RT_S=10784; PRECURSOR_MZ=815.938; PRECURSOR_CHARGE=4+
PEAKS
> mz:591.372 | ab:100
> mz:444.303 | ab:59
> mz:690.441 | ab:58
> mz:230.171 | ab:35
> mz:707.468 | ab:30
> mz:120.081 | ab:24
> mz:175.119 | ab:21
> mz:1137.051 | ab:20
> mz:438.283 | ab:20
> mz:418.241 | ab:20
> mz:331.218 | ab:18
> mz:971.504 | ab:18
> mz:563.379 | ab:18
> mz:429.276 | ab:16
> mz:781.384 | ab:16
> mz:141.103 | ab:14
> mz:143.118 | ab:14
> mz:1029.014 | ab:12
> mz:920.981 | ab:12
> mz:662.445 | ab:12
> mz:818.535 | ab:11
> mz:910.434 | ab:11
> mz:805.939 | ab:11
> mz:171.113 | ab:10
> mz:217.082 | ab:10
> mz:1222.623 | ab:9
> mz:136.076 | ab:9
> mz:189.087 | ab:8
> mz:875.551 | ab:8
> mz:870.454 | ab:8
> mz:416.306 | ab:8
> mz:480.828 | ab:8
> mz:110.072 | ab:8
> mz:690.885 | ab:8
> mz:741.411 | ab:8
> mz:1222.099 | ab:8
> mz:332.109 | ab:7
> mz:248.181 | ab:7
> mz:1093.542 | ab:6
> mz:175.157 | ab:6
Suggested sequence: TLFVK(+229.16)GLSEDTTEETLK(+229.16)ESFEGSVR
Conf.: almost certain, 99%
Mods: a TMT 6/10/11-plex tag on K5 and a TMT 6/10/11-plex tag on K17; Elemental formula: C138[13C]8H236N32[15N]2O49; Explained intensity: 43%; Backbone bonds with an ion: 15 of 24; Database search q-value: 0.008; Organism: Mus musculus; Neutral mass: 3259.723 Da
Fragment matches:
* 230.17 = tag ion
* 120.08 = Imm-F
* 175.12 = y1+
* 1137.05 = y18++
* 438.28 = b6++
* 418.24 = y4+
* 971.50 = y15++
* 429.28 = b6-H2O++
* 781.38 = y7+
* 1029.01 = y16++
* 920.98 = y14++
* 818.54 = b5+
* 910.43 = y8+
* 805.94 = y12++
* 875.55 = b6+
* 870.45 = y13++
* 690.89 = y10++
* 741.41 = y11++
* 1222.10 = y20++
* 332.11 = internal-SED
* 1093.54 = y17++

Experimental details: Source species: Mus musculus. The sample: strain: C3H/10T1/2; material: cell lysate; extract: 4xS1m aptamer RNA pulldown, RNase A eluate. Proteolysis: trypsin. Measured on LTQ Orbitrap Elite (HCD).